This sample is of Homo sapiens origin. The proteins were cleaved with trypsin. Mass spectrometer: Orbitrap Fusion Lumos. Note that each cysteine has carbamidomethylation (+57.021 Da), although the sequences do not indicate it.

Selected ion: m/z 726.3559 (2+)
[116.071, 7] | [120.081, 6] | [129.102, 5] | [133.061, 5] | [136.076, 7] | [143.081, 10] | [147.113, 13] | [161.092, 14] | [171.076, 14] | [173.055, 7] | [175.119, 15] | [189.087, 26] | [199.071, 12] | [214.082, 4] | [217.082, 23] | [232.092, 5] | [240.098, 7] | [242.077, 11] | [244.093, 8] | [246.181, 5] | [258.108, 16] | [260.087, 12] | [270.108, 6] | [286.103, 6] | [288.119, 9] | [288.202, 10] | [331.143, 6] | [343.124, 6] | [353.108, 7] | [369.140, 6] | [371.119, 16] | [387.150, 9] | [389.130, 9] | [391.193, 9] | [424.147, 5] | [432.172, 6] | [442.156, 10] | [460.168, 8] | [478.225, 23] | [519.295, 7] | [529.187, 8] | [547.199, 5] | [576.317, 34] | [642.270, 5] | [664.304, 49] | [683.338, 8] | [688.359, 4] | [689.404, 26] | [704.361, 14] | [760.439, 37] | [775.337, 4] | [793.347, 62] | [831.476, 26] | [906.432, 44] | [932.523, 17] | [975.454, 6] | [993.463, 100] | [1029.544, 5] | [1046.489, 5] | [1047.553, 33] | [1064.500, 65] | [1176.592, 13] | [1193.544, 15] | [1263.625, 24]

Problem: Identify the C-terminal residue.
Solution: It is lysine (K).

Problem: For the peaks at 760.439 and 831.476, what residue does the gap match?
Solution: The step is 71.037; alanine (A) has residue mass 71.037 and matches it.

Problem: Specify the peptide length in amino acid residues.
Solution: The peptide is 14 residues long.

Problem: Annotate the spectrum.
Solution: y1-H2O 129.102 | y1 147.113 | a2 161.092 | b2-H2O 171.076 | b2 189.087 | y2 246.181 | b3-H2O 258.108 | S[Formyl]TA-H2O internal 270.108 | S[Formyl]TA internal 288.119 | LGC internal 331.143 | b4-H2O 387.150 | y4 519.295 | y5 576.317 | y6 689.404 | y7 760.439 | y8 831.476 | y9 932.523 | y10-H2O 1029.544 | y10 1047.553 | y11 1176.592 | y12 1263.625

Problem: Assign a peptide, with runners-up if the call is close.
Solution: STSES[Formyl]TAALGCLVK
Est. probability: 90%

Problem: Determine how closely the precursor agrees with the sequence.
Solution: From the calculated m/z, 726.3560, an error of -0.1 ppm follows.

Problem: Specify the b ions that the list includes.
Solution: b2.

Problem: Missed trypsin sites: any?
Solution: Zero missed sites.

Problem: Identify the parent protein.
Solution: Immunoglobulin heavy constant gamma 2 (IGHG2, P01859), residues 17 to 30; number of other genes with the same peptide: 1.